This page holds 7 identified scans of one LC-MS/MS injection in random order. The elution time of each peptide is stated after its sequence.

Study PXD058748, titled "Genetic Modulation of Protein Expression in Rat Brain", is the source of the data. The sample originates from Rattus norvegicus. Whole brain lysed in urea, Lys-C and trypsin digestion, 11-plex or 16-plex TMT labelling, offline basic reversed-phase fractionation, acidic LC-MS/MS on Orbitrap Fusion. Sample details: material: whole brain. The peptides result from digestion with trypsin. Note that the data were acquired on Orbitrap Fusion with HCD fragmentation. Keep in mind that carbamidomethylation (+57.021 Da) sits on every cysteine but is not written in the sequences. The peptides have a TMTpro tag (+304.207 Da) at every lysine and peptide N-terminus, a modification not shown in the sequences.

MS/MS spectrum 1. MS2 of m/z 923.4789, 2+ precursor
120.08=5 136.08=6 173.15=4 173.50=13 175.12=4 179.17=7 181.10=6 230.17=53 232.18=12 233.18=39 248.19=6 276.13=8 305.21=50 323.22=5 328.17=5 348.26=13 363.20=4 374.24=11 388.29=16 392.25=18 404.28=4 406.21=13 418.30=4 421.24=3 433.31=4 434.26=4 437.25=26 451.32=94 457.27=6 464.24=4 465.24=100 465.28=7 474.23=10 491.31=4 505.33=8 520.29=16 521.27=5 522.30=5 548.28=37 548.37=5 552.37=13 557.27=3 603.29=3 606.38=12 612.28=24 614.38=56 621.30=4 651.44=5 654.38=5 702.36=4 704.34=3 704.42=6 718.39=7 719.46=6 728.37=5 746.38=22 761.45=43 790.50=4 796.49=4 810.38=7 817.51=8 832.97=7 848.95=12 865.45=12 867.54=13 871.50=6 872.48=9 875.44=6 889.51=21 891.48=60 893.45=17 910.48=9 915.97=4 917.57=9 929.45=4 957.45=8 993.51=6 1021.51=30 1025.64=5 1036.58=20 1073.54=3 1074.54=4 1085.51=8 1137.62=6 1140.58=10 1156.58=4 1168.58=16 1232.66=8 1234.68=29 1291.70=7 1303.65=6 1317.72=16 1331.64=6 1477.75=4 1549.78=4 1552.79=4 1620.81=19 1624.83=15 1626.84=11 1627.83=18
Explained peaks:
* 451.32 = y1
* 614.38 = y2
* 761.45 = y3
* 889.51 = y4
* 1036.58 = y5
* 1137.62 = y6
* 1234.68 = y7
* 465.24 = b1
* 612.28 = b2
* 810.38 = b4
* 957.45 = b5
* 1085.51 = b6
* 433.31 = y1-H2O
* 871.50 = y4-H2O
* 872.48 = y4-NH3
* 1317.72 = y8-CH4SO
* 548.28 = b2-CH4SO
* 746.38 = b4-CH4SO
* 893.45 = b5-CH4SO
* 1021.51 = b6-CH4SO
* 1168.58 = b7-CH4SO
* 1331.64 = b8-CH4SO
* 437.25 = a1
* 929.45 = a5
* 891.48 = precursor-CH4SO^2+
* 474.23 = internal PTFQ
* 621.30 = internal PTFQF
* 120.08 = imm. F
* 136.08 = imm. Y
* 305.21 = intact tag
What it could be:
1) CM(+15.99)PTFQFYK (99%)
tR = 70.4 min

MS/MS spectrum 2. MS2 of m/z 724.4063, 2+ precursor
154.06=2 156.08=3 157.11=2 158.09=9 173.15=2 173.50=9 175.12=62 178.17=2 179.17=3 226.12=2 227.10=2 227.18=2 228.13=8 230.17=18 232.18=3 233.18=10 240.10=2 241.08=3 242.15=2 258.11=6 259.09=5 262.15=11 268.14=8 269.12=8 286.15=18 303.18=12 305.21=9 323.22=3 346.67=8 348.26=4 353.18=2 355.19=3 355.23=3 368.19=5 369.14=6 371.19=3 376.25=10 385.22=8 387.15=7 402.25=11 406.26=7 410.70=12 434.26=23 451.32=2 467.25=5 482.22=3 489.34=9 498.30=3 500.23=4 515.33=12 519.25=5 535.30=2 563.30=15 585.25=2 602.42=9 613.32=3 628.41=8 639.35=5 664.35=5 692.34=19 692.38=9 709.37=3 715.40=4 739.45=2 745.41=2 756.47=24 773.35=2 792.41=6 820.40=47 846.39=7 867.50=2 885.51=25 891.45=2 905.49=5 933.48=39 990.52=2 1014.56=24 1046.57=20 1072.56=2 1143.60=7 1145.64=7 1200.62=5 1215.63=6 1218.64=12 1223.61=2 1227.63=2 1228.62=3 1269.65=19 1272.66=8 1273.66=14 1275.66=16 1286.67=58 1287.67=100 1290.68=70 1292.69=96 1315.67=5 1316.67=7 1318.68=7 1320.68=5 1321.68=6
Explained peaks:
* 175.12 = y1
* 303.18 = y2
* 402.25 = y3
* 515.33 = y4
* 628.41 = y5
* 756.47 = y6
* 885.51 = y7
* 1014.56 = y8
* 434.26 = b1
* 563.30 = b2
* 692.34 = b3
* 820.40 = b4
* 933.48 = b5
* 1046.57 = b6
* 1145.64 = b7
* 157.11 = y1-H2O
* 158.09 = y1-NH3
* 286.15 = y2-NH3
* 385.22 = y3-NH3
* 498.30 = y4-NH3
* 739.45 = y6-NH3
* 867.50 = y7-H2O
* 406.26 = a1
* 535.30 = a2
* 664.35 = a3
* 792.41 = a4
* 905.49 = a5
* 715.40 = precursor-H2O^2+
* 353.18 = internal EQL-H2O
* 355.23 = internal QLL
* 369.14 = internal EEQ-H2O
* 371.19 = internal EQL
* 387.15 = internal EEQ
* 500.23 = internal EEQL
* 305.21 = intact tag
What it could be:
1) EEEQLLVQR (99%)
Likely co-fragmented peptide: ALLPTEQESR, charge 2, m/z 724.41; its peaks: y2 262.15, b2 489.34, y4 519.25, b3 602.42, y7 846.39, y9 1072.56
tR = 40.6 min

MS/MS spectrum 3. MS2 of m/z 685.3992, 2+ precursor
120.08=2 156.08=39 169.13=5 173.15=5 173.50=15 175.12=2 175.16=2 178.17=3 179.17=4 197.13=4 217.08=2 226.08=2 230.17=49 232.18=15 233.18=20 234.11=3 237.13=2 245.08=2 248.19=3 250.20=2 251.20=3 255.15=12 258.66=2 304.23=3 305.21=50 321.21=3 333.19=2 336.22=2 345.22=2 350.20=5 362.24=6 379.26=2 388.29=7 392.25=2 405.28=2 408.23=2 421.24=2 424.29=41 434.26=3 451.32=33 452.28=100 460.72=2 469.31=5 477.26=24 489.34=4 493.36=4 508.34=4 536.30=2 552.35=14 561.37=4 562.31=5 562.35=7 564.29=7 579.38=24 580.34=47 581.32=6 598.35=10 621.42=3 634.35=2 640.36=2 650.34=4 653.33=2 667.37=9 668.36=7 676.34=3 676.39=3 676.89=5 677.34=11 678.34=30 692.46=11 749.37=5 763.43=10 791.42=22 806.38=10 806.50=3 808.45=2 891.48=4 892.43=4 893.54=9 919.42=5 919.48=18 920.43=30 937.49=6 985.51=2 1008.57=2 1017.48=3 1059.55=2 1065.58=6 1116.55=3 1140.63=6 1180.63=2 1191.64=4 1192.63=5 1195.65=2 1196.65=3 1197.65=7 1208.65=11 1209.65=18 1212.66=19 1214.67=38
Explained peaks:
* 451.32 = y1
* 579.38 = y2
* 692.46 = y3
* 806.50 = y4
* 893.54 = y5
* 1008.57 = y6
* 362.24 = b1
* 477.26 = b2
* 564.29 = b3
* 678.34 = b4
* 791.42 = b5
* 919.48 = b6
* 561.37 = y2-H2O
* 562.35 = y2-NH3
* 536.30 = a3
* 650.34 = a4
* 763.43 = a5
* 891.48 = a6
* 676.39 = precursor-H2O^2+
* 676.89 = precursor-NH3^2+
* 305.21 = intact tag
What it could be:
1) GDSNIQK (99%)
tR = 21.6 min

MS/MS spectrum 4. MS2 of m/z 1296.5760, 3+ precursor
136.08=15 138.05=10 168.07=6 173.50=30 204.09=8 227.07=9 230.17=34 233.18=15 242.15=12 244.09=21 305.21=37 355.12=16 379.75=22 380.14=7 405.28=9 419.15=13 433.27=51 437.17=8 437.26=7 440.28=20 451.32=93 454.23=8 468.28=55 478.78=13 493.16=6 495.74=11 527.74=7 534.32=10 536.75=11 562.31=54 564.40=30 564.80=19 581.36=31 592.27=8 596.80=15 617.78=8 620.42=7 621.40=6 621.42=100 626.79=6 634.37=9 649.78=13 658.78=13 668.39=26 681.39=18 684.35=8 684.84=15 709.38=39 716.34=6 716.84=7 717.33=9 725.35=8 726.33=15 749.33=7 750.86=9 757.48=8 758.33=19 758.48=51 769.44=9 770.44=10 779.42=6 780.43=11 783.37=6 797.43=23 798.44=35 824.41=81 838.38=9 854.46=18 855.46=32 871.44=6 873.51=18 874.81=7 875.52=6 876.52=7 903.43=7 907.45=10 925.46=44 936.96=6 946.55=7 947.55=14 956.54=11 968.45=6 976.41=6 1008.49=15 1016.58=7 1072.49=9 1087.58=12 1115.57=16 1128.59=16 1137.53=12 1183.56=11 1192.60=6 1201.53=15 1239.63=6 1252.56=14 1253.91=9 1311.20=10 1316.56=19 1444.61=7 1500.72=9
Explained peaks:
* 451.32 = y1
* 564.40 = y2
* 621.42 = y3
* 758.48 = y4
* 379.75 = y4^2+
* 873.51 = y5
* 437.26 = y5^2+
* 1192.60 = y8
* 596.80 = y8^2+
* 725.35 = y10^2+
* 903.43 = y13^2+
* 433.27 = b1
* 562.31 = b2
* 709.38 = b3
* 824.41 = b4
* 925.46 = b5
* 1072.49 = b6
* 1201.53 = b7
* 1316.56 = b8
* 1444.61 = b9
* 956.54 = y6-CH4SO
* 1128.59 = y8-CH4SO
* 564.80 = y8-CH4SO^2+
* 716.34 = y10-H2O^2+
* 716.84 = y10-NH3^2+
* 1500.72 = y11-CH4SO
* 838.38 = y12-NH3^2+
* 871.44 = y13-CH4SO^2+
* 907.45 = b5-H2O
* 1008.49 = b6-CH4SO
* 1137.53 = b7-CH4SO
* 1252.56 = b8-CH4SO
* 405.28 = a1
* 534.32 = a2
* 681.39 = a3
* 242.15 = internal LQ
* 244.09 = internal DQ
* 380.14 = internal DYT
* 437.17 = internal GDYT
* 493.16 = internal DTM(+15.99)E
* 136.08 = imm. Y
* 305.21 = intact tag
* 717.33 = y10-NH3^2+ M+1
What it could be:
1) QEFDTM(+15.99)EDQAGDYTMLQDQEGDM(+15.99)DHGLK (99%)
tR = 64.8 min

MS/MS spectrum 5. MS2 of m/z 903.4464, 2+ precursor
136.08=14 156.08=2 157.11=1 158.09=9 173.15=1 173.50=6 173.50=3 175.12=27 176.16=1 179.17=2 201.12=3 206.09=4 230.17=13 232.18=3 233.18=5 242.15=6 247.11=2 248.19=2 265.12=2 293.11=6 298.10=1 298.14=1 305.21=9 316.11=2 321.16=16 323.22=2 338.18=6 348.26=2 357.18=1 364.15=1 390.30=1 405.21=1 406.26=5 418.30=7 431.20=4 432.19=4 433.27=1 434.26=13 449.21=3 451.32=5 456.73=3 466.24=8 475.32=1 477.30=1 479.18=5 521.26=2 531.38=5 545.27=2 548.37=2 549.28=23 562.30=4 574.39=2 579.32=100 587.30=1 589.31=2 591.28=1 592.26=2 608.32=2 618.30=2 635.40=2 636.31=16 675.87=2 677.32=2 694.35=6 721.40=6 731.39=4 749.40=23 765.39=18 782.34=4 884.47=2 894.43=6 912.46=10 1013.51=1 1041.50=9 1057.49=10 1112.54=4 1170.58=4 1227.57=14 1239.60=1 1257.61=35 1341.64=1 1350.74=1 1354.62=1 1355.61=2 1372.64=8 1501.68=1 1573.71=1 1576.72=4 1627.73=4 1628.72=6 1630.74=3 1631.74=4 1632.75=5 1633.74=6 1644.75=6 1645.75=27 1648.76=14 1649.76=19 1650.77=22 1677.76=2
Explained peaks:
* 175.12 = y1
* 338.18 = y2
* 466.24 = y3
* 579.32 = y4
* 694.35 = y5
* 765.39 = y6
* 894.43 = y7
* 1057.49 = y8
* 1170.58 = y9
* 1257.61 = y10
* 1372.64 = y11
* 434.26 = b1
* 549.28 = b2
* 636.31 = b3
* 749.40 = b4
* 912.46 = b5
* 1041.50 = b6
* 1112.54 = b7
* 1227.57 = b8
* 157.11 = y1-H2O
* 158.09 = y1-NH3
* 321.16 = y2-NH3
* 449.21 = y3-NH3
* 562.30 = y4-NH3
* 677.32 = y5-NH3
* 1239.60 = y10-H2O
* 1354.62 = y11-H2O
* 1355.61 = y11-NH3
* 618.30 = b3-H2O
* 731.39 = b4-H2O
* 406.26 = a1
* 608.32 = a3
* 721.40 = a4
* 884.47 = a5
* 1013.51 = a6
* 201.12 = internal SI
* 242.15 = internal LQ
* 265.12 = internal YE-CO
* 293.11 = internal YE
* 298.10 = internal EAD-H2O
* 316.11 = internal EAD
* 357.18 = internal DLQ
* 364.15 = internal YEA
* 405.21 = internal LQY
* 479.18 = internal YEAD
* 136.08 = imm. Y
* 305.21 = intact tag
What it could be:
1) EDSIYEADLQYR (99%)
tR = 55.5 min

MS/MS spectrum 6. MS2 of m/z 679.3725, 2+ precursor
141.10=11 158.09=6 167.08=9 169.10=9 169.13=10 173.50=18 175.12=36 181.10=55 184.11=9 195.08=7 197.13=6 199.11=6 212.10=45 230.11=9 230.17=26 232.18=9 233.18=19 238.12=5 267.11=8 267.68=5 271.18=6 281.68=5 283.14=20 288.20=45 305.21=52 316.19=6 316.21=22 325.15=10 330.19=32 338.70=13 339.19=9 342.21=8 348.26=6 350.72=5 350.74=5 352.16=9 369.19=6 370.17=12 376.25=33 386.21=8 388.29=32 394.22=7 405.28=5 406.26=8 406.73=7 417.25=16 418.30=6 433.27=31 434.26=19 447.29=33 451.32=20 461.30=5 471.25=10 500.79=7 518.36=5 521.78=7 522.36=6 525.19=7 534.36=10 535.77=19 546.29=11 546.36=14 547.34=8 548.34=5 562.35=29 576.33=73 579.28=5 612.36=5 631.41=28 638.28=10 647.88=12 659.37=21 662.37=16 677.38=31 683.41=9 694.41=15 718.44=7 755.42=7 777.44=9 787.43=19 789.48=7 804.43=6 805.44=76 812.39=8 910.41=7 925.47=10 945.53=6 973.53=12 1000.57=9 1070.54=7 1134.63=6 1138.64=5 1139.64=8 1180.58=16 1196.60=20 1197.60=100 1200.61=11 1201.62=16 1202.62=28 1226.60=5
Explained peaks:
* 175.12 = y1
* 288.20 = y2
* 417.25 = y3
* 546.29 = y4
* 812.39 = y6
* 925.47 = y7
* 433.27 = b1
* 546.36 = b2
* 683.41 = b3
* 406.73 = b4^2+
* 471.25 = b5^2+
* 1070.54 = b6
* 535.77 = b6^2+
* 158.09 = y1-NH3
* 271.18 = y2-NH3
* 405.28 = a1
* 518.36 = a2
* 305.21 = intact tag
What it could be:
1) QIHEEEIR (99%)
tR = 18.6 min

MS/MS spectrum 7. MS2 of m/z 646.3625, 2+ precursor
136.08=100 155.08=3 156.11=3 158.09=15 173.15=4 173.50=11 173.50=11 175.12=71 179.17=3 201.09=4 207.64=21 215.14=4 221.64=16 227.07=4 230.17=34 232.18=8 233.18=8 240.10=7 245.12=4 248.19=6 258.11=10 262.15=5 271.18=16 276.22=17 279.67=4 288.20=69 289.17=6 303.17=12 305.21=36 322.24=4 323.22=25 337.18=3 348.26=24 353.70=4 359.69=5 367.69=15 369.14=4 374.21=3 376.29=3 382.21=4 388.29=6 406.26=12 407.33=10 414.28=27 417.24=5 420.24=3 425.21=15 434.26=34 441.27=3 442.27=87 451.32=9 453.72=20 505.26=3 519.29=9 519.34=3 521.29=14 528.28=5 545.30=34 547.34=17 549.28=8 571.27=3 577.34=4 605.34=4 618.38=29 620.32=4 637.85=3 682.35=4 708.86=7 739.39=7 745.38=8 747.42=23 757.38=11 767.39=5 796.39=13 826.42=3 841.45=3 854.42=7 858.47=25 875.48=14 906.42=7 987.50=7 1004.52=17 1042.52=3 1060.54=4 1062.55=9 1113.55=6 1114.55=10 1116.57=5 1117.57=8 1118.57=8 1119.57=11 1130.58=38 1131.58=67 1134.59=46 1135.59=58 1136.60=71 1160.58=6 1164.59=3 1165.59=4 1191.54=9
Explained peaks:
* 175.12 = y1
* 288.20 = y2
* 417.24 = y3
* 545.30 = y4
* 745.38 = y6
* 858.47 = y7
* 434.26 = b1
* 547.34 = b2
* 618.38 = b3
* 747.42 = b4
* 875.48 = b5
* 1004.52 = b6
* 158.09 = y1-NH3
* 271.18 = y2-NH3
* 528.28 = y4-NH3
* 841.45 = y7-NH3
* 406.26 = a1
* 519.34 = a2
* 637.85 = precursor-NH3^2+
* 305.21 = intact tag
What it could be:
1) ELAEQELR (99%)
tR = 33.8 min